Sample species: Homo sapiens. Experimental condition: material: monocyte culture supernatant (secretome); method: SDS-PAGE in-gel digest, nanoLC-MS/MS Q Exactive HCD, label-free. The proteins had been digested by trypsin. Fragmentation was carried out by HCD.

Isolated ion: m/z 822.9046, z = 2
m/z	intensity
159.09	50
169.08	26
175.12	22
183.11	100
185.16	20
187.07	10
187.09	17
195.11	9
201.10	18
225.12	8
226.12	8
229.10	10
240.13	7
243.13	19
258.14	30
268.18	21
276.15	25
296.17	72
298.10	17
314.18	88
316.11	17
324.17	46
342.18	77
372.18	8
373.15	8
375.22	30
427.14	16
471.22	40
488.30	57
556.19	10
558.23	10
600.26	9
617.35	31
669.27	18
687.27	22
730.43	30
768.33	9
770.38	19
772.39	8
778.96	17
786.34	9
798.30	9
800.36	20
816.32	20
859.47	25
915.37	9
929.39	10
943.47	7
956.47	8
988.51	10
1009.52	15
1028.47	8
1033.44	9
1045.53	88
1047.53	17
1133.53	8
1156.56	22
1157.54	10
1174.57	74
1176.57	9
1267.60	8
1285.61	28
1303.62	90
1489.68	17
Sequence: (+42.01)-LWEEGEELELVEK (0.99)
PTMs: acetylation on the N-terminus; Molecular formula: C74H113N15O27; Precursor mass error: +1.0 ppm; Backbone bonds with an ion: 10 of 12; Protein: Urokinase plasminogen activator surface receptor (PLAUR, Q03405); Location: 53-65; Neutral mass: 1643.795 Da; Order not shown by the fragments: L1-W2, E12-K13
Peak identities:
159.09	50	imm. W
169.08	26	?
175.12	22	?
183.11	100	?
185.16	20	?
187.07	10	int(EG)
187.09	17	?
195.11	9	?
201.10	18	?
225.12	8	int(EL-H2O)
226.12	8	?
229.10	10	?
240.13	7	?
243.13	19	int(EL)
258.14	30	y2-H2O
268.18	21	?
276.15	25	y2
296.17	72	?
298.10	17	int(EEG-H2O)
314.18	88	a2
316.11	17	int(EEG)
324.17	46	b2-H2O
342.18	77	b2
372.18	8	int(EEL)
373.15	8	?
375.22	30	y3
427.14	16	?
471.22	40	b3
488.30	57	y4
556.19	10	?
558.23	10	?
600.26	9	b4
617.35	31	y5
669.27	18	?
687.27	22	?
730.43	30	y6
768.33	9	?
770.38	19	?
772.39	8	?
778.96	17	?
786.34	9	?
798.30	9	?
800.36	20	?
816.32	20	?
859.47	25	y7
915.37	9	b7
929.39	10	?
943.47	7	?
956.47	8	?
988.51	10	y8
1009.52	15	?
1028.47	8	?
1033.44	9	?
1045.53	88	y9
1047.53	17	?
1133.53	8	?
1156.56	22	y10-H2O
1157.54	10	?
1174.57	74	y10
1176.57	9	?
1267.60	8	?
1285.61	28	y11-H2O
1303.62	90	y11
1489.68	17	?